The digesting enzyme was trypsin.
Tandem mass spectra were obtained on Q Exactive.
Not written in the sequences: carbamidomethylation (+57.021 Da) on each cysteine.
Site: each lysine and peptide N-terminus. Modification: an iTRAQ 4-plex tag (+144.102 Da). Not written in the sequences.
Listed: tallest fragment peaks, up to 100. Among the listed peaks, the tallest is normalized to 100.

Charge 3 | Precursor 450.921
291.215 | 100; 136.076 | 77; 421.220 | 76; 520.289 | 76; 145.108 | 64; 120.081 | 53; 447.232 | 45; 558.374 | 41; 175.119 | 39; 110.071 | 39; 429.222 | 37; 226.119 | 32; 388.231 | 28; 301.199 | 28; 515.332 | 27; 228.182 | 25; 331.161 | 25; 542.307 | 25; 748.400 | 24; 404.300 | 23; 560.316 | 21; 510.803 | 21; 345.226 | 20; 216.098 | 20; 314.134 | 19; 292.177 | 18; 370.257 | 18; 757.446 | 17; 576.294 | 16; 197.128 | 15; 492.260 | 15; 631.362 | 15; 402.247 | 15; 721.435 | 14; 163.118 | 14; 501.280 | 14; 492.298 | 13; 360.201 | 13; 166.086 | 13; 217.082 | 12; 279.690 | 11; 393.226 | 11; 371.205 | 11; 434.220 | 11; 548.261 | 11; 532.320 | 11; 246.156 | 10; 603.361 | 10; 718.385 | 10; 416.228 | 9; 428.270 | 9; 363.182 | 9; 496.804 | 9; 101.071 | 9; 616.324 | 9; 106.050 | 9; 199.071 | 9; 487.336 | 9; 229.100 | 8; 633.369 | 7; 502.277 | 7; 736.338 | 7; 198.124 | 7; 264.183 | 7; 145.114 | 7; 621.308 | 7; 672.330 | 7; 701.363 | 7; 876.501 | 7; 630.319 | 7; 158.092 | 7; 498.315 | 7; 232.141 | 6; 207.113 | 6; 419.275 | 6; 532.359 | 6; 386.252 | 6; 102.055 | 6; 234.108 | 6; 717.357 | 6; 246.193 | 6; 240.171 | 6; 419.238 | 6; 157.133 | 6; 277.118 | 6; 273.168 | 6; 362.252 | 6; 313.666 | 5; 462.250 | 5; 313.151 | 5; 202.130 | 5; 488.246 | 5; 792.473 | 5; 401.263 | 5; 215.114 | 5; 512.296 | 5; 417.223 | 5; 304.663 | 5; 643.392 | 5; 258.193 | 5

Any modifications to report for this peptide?
No.

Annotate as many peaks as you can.
106.050 is y1; 234.108 is y2; 331.161 is y3; 603.361 is y4; 718.385 is y5; 292.177 is b1; 421.220 is b2; 520.289 is b3; 633.369 is b4; 748.400 is b5; 510.803 is b6^2; 216.098 is y2-H2O; 217.082 is y2-NH3; 313.151 is y3-H2O; 314.134 is y3-NH3; 701.363 is y5-NH3; 502.277 is b3-H2O; 264.183 is a1; 393.226 is a2; 492.298 is a3; 498.315 is int KPQ; 101.071 is immonium Q; 102.055 is immonium E; 120.081 is immonium F; 145.108 is whole tag

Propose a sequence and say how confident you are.
FEVIDKPQS
Certainty: confident